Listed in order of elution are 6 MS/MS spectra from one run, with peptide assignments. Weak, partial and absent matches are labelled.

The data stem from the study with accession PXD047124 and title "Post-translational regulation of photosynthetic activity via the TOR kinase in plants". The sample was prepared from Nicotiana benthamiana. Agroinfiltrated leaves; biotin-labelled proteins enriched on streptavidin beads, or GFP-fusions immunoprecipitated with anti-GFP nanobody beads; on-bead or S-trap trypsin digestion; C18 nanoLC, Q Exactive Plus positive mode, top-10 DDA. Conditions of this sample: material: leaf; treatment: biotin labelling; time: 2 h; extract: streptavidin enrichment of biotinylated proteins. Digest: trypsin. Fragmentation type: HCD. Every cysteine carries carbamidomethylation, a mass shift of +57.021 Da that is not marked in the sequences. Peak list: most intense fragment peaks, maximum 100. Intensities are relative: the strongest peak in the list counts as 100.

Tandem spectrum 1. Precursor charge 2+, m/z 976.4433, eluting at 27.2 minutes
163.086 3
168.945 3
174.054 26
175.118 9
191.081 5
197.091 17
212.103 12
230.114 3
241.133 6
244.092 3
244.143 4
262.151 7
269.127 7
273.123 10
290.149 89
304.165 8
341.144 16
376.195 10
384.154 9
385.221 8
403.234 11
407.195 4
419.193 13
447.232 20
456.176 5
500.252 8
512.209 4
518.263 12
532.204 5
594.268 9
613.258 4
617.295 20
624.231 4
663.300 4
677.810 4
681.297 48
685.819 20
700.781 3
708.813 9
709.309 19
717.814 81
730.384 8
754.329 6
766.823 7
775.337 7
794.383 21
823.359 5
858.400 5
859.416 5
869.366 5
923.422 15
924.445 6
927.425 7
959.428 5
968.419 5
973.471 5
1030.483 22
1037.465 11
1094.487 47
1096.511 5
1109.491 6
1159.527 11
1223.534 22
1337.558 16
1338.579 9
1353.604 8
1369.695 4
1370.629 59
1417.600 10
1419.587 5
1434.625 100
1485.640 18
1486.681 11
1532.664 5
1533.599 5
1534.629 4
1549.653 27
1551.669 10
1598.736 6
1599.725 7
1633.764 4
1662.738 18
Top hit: VW(+3.99)LDPNEGNEISM(+15.99)ANSR [85%]
Molecular formula: C80H126N24O31S
Theoretical neutral mass: 1950.8742 Da
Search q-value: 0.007
Fragment ions: y1 = 175.118; int PN = 212.103; int NE = 244.092; y2-H2O = 244.143; y2 = 262.151; b2 = 290.149; int W(+3.99)L = 304.165; int PNE = 341.144; y3 = 376.195; b3-H2O = 385.221; b3 = 403.234; int W(+3.99)LD = 419.193; y4 = 447.232; int DPNE = 456.176; b4-H2O = 500.252; int PNEGN = 512.209; b4 = 518.263; y5 = 594.268; y6 = 681.297; y13-CH4SO^2 = 685.819; y13-H2O^2 = 708.813; y13-NH3^2 = 709.309; y13^2 = 717.814; y7-CH4SO = 730.384; y14-NH3^2 = 766.823; y14^2 = 775.337; y7 = 794.383; y15-NH3^2 = 823.359; b7 = 858.400; y8 = 923.422; y9-CH4SO = 973.471; y9 = 1037.465; y10 = 1094.487; y11-CH4SO = 1159.527; y11 = 1223.534; y12 = 1337.558; y13-CH4SO = 1370.629; y13-NH3 = 1417.600; y13 = 1434.625; y14 = 1549.653; y15-CH4SO = 1598.736; y15 = 1662.738

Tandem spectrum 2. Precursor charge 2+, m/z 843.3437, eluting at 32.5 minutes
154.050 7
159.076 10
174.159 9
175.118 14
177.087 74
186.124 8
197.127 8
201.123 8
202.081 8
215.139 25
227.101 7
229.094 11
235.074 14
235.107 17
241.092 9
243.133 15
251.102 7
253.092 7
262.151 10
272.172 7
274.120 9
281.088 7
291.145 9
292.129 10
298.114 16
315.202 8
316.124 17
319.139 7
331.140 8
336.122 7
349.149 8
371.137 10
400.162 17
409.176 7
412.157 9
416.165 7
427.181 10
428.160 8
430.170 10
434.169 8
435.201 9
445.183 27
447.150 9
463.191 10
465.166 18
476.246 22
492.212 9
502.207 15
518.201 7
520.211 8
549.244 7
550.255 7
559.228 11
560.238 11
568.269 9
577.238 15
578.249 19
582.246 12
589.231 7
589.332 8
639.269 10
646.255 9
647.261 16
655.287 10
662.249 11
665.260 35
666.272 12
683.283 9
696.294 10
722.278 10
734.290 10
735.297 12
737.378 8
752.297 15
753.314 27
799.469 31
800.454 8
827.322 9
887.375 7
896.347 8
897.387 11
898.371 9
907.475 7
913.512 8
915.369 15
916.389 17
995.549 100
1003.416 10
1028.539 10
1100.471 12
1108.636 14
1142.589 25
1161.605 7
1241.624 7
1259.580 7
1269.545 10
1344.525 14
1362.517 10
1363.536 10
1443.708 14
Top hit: GGGGSFGYSYGGGSGGGFSA [99%]
Molecular formula: C73H96N20O27
Theoretical neutral mass: 1684.6754 Da
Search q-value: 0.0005
Fragment ions: y2-H2O = 159.076; y2 = 177.087; int GGS = 202.081; b4 = 229.094; int GSF-H2O = 274.120; int GSF = 292.129; b5-H2O = 298.114; b5 = 316.124; int GGGF = 319.139; int GGSF = 349.149; a6 = 435.201; b6-H2O = 445.183; b6 = 463.191; b7-H2O = 502.207; b7 = 520.211; y7 = 582.246; y8 = 639.269; b8-H2O = 665.260; b8 = 683.283; y9 = 696.294; y10-H2O = 735.297; b9-H2O = 752.297; y10 = 753.314; y11-H2O = 898.371; b10-H2O = 915.369; y11 = 916.389; y12 = 1003.416; b17-H2O = 1344.525; b17 = 1362.517

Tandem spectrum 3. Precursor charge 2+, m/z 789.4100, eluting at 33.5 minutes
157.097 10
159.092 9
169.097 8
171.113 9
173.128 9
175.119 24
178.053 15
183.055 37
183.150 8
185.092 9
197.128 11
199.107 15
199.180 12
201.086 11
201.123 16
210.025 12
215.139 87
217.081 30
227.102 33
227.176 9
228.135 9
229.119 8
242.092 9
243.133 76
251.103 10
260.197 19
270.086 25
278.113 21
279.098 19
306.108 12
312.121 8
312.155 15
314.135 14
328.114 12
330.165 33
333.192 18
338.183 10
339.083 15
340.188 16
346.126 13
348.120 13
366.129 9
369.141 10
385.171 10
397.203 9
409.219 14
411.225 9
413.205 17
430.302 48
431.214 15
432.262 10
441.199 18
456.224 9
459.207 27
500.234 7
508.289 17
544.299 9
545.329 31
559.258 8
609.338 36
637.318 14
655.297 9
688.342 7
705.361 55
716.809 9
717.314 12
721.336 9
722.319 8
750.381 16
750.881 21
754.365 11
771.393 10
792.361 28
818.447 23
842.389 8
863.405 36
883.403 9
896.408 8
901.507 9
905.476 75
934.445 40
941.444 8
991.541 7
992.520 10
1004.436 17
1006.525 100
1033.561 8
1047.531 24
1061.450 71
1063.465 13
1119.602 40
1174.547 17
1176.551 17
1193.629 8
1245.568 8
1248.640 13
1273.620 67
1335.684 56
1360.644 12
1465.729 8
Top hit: IESELTSICN(+0.98)GILK [99%]
Molecular formula: C67H116N16O25S
Theoretical neutral mass: 1576.8018 Da
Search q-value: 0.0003
Fragment ions: a2 = 215.139; b2 = 243.133; y2 = 260.197; b3-H2O = 312.155; int ESE-H2O = 328.114; b3 = 330.165; int ESE = 346.126; y4 = 430.302; a4 = 431.214; b4-H2O = 441.199; b4 = 459.207; y5 = 545.329; y6-NH3 = 688.342; y6 = 705.361; y7 = 818.447; y8 = 905.476; y9 = 1006.525; y10 = 1119.602; y11 = 1248.640; y12 = 1335.684

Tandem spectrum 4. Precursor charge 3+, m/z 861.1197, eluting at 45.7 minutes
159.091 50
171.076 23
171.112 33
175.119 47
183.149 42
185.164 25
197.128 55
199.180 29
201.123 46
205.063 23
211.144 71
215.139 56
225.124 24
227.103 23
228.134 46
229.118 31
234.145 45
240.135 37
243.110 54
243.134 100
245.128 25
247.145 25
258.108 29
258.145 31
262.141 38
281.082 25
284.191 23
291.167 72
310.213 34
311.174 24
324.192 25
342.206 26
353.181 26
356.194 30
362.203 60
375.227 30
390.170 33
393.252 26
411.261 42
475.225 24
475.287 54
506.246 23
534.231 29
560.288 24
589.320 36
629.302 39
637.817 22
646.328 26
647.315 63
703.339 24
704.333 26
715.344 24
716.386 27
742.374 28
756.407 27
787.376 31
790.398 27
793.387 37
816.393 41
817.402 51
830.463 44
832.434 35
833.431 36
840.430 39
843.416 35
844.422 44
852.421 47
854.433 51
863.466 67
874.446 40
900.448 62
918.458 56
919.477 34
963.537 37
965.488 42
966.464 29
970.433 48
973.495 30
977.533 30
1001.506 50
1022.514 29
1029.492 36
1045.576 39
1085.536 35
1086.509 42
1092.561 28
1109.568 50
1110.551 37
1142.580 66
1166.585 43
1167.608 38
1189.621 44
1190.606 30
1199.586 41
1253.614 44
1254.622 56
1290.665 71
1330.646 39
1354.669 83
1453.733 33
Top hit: GTVM(+15.99)ELGITPIVTSGMVM(+31.99)QLLAGSK [80%] / GTVM(+15.99)ELGITPIVTSGM(+31.99)VMQLLAGSK [5%]
These differ only in where the modification sits.
Fragment ions (first sequence): y2 = 234.145; b3-H2O = 240.135; b3 = 258.145; y3 = 291.167; int PIV = 310.213; y4 = 362.203; int M(+15.99)EL = 390.170; int TPIV = 411.261; y5 = 475.287; b5 = 534.231; b6-H2O = 629.302; b6 = 647.315; b7 = 704.333; b8 = 817.402; y16^2 = 832.434; y17-NH3^2 = 874.446; b9-H2O = 900.448; b9 = 918.458; y10-NH3 = 1092.561; y10 = 1109.568; y11 = 1166.585; y12 = 1253.614; y12 M+1 = 1254.622; y13 = 1354.669; y14 = 1453.733

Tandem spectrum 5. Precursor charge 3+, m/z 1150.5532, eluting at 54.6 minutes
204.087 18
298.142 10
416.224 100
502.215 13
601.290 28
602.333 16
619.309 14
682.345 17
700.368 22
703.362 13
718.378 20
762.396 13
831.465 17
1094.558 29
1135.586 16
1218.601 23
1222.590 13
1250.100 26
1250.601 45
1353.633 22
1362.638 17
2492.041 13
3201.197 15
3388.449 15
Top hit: ASDVEVFLSPPASTLDGFM(+15.99)LGDSPFFTSVPSGR with an M+3 precursor [80%]
Fragment ions: y4 = 416.224; b5 = 502.215; b6 = 601.290; y6 = 602.333; y7 = 703.362; y10 = 1094.558; y24^2 = 1250.100; y24^2 M+1 = 1250.601; y13 = 1353.633

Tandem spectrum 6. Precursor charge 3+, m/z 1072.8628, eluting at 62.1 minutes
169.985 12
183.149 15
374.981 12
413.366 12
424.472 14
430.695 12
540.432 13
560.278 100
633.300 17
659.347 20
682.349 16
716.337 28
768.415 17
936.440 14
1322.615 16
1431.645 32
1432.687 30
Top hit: ESLAEAVNTVIDLLGMQPCEGTEVVPSNSR with an M+1 precursor [50%] / ESLTEAVNAVINLLGMQPCEGTEVVPSNSR with an M+2 precursor [5%]
More than one peptide fits the precursor and some of the fragments.
Fragment ions (first sequence): y5 = 560.278; y6 = 659.347; b7-H2O = 682.349; y13^2 = 716.337; y13 = 1431.645